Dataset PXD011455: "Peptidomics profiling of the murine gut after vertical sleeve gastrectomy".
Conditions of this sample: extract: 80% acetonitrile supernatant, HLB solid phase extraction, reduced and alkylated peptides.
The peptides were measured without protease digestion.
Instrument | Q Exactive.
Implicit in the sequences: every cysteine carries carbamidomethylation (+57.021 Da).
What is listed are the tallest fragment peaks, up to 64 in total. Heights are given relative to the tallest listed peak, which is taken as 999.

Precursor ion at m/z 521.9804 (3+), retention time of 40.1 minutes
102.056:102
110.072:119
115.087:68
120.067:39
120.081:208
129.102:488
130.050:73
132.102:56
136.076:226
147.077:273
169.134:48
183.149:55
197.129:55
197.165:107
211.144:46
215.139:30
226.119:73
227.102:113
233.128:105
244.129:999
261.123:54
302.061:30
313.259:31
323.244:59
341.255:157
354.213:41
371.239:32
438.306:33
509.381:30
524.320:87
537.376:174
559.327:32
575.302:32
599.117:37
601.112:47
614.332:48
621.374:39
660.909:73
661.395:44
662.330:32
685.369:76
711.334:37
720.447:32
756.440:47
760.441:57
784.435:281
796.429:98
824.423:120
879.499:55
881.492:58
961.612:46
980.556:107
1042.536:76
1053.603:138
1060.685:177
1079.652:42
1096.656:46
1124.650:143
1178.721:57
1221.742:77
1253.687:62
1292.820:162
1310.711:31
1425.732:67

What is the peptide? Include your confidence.
KVLPVPQKAVPYPQ (prob. 99%)

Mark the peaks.
147.077: y1+
244.129: y2+
341.255: b3+
438.306: b4+
537.376: b5+
961.612: b9+
1060.685: b10+
660.909: b12++
130.050: y1-NH3+
226.119: y2-H2O+
227.102: y2-NH3+
211.144: b2-NH3+
323.244: b3-H2O+
313.259: a3+
509.381: a5+
354.213: int. PQK
524.320: int. PQKAV
621.374: int. PVPQKA
136.076: Y immonium

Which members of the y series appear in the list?
y1 and y2.